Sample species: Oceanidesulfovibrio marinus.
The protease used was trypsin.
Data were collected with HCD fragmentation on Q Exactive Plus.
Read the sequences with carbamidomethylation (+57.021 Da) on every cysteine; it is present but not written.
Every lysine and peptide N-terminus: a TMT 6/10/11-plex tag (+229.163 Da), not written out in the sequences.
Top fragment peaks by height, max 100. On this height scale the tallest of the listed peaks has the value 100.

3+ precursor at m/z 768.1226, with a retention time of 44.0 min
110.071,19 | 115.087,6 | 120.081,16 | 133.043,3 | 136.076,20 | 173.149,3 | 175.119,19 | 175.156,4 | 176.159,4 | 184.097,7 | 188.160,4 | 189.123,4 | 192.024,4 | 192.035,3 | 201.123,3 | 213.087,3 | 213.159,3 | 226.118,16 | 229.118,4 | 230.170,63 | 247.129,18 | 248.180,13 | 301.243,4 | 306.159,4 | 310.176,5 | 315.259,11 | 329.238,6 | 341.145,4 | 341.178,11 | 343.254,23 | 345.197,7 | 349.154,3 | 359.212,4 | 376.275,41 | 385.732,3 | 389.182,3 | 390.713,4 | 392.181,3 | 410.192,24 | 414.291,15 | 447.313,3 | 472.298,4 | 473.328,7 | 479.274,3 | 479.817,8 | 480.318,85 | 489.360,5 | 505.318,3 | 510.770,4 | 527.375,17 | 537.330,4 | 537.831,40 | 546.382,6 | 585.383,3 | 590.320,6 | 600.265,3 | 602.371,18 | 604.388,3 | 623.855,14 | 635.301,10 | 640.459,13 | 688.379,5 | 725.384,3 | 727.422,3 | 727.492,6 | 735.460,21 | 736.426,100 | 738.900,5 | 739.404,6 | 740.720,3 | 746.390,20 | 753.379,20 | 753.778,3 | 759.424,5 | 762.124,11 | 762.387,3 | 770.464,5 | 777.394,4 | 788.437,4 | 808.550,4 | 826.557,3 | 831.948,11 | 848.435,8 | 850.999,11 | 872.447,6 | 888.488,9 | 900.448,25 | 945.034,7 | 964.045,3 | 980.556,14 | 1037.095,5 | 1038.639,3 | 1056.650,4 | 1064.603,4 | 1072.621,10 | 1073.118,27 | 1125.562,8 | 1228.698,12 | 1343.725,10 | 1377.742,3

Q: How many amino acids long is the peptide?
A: The peptide has 15 residues.

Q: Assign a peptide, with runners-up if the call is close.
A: IALLSVTEGDDKPEK
Match probability: 99%

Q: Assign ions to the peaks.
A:
whole tag: 230.17
a1: 315.26
b1: 343.25
y1: 376.28
b2: 414.29
y4++: 480.32
y2: 505.32
b3: 527.38
y5++: 537.83
y3: 602.37
y7++: 623.86
b4: 640.46
y8++: 688.38
b5: 727.49
y9++: 738.90
y9++ M+1: 739.40
y10++: 788.44
b6-H2O: 808.55
b6: 826.56
y11++: 831.95
b12++: 851.00
y12++: 888.49
y13++: 945.03
b14++: 964.05
y14++: 980.56
b8-H2O: 1038.64
b8: 1056.65
b10: 1228.70
b11: 1343.73

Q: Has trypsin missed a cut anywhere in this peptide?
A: No missed cleavages.

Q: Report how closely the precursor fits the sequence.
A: +2.6 ppm, based on a calculated m/z of 768.1206.